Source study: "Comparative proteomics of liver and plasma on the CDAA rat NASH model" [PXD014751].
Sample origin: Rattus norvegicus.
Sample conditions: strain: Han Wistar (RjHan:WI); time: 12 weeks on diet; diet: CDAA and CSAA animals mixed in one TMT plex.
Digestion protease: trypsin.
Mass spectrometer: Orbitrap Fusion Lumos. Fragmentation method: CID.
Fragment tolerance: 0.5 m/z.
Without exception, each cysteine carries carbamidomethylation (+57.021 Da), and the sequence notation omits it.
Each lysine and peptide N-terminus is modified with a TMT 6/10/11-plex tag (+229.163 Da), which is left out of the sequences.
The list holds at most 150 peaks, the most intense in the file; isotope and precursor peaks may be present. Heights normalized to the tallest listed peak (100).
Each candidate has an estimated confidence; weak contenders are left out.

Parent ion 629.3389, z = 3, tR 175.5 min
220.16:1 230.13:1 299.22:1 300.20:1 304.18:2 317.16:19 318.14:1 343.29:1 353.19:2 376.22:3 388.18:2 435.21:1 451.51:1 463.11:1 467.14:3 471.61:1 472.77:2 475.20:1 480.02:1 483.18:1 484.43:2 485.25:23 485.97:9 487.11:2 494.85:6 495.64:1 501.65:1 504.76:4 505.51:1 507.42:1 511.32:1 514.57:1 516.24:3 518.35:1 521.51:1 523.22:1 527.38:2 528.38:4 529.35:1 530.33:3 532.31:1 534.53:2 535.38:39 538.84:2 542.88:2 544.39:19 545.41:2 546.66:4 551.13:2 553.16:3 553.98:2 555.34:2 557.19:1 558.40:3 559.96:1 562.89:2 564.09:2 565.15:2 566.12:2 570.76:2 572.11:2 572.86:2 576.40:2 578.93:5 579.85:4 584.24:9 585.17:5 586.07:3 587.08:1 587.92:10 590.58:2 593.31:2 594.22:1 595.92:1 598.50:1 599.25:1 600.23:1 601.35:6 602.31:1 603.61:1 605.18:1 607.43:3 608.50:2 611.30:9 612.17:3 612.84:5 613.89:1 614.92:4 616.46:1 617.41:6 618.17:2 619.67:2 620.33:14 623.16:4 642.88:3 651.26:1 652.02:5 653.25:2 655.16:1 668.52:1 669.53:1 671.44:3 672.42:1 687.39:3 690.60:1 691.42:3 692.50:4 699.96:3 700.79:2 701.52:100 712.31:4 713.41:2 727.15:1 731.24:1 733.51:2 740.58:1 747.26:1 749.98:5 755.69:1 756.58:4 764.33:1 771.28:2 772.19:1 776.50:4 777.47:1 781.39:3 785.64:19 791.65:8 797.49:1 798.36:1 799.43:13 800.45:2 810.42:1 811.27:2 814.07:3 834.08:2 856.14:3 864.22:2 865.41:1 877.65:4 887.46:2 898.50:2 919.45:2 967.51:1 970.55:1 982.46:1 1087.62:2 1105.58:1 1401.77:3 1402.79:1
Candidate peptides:
1. LSAAVSETVSQVPAPSN (confidence 0.90)
Modified residues: only the fixed ones; Molecular formula: C78[13C]4H137N20[15N]O29; Backbone bonds with an ion: 10 of 16; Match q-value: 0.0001; Observed mass: 1884.995 Da
Identified fragments:
- b12^2, 701.52
- b9-H2O^2, 535.38
- y5, 485.25
- y3, 317.16
- b14^2, 785.64
- b9^2 or a4, 544.39
- y8, 799.43
- b10^2, 587.92
- b8-H2O^2, 485.97
- y6, 584.24
- b8^2, 494.85
- b13^2, 749.98
- b11^2, 652.02
- b16^2, 877.65
- y7, 712.31
- b5, 671.44
- b12, 1401.77
- y5-H2O, 467.14
- b15^2, 834.08
- y8 13C, 800.45
- y7 13C, 713.41
- b12 13C, 1402.79
- b5 13C, 672.42